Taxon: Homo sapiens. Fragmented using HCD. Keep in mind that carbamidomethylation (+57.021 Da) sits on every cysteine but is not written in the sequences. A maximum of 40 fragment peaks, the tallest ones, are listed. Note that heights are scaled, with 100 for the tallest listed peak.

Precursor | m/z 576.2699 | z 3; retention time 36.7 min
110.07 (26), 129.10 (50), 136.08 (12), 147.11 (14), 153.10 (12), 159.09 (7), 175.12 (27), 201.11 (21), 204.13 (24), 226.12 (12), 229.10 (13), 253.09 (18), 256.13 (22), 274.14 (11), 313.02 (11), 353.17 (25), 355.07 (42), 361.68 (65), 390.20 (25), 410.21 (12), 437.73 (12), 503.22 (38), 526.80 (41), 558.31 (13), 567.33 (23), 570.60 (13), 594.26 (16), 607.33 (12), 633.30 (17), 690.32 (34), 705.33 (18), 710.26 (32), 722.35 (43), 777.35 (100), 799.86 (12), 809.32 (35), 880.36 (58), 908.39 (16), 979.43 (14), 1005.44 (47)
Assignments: 147.11 y1; 204.13 y2; 390.20 y4; 633.30 y6; 690.32 y7; 777.35 y8; 908.39 y9; 1005.44 y10; 503.22 y10 2+; 799.86 y15 2+; 607.33 b5; 722.35 b6; 361.68 b6 2+; 410.21 b7 2+; 129.10 y1-H2O; 226.12 b2-NH3; 705.33 b6-NH3; 353.17 b6-NH3 2+; 570.60 prec-NH3 3+; 253.09 internal-HD; 110.07 imm(H); 159.09 imm(W)
Putative peptide: KNNLHDPMSGGWGEGK
Confidence in the match: 99%
Modifications: none
Elemental formula: C73H111N23O24S
Mass error: -0.8 ppm
Bonds covered: 10 of 15
From protein: Amyloid beta precursor protein binding family B member 1 (APBB1, O00213)
Species: Homo sapiens
Precursor neutral mass: 1725.788 Da
Stretches of unproven order: N2-H5, G11-W12, G13-E14